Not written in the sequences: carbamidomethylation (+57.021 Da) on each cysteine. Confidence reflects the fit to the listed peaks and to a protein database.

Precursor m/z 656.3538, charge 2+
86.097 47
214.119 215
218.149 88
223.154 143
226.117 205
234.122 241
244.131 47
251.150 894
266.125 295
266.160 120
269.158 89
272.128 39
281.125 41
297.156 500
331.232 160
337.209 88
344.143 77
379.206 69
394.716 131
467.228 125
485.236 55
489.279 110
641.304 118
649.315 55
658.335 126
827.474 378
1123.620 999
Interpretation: STPGAAPQIQSVR
Chance of being right: 0.75
Peaks accounted for:
86.097 47 immonium L/I
214.119 215 unassigned
218.149 88 unassigned
223.154 143 unassigned
226.117 205 int PGA
234.122 241 unassigned
244.131 47 unassigned
251.150 894 unassigned
266.125 295 unassigned
266.160 120 unassigned
269.158 89 unassigned
272.128 39 unassigned
281.125 41 unassigned
297.156 500 int APQ
331.232 160 unassigned
337.209 88 unassigned
344.143 77 unassigned
379.206 69 unassigned
394.716 131 unassigned
467.228 125 b6-H2O
485.236 55 b6
489.279 110 y4
641.304 118 unassigned
649.315 55 unassigned
658.335 126 unassigned
827.474 378 y7
1123.620 999 y11

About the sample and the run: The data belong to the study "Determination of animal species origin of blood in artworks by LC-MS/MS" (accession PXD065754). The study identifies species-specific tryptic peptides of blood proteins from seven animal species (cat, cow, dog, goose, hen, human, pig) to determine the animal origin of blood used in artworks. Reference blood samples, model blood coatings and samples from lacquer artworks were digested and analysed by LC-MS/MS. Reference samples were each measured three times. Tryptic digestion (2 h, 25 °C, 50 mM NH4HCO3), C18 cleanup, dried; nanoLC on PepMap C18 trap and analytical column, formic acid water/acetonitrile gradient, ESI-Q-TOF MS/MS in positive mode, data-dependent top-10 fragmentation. The sample: extract: tryptic peptide digest. Enzymatic digestion was performed using trypsin. The spectra were recorded on timsTOF HT.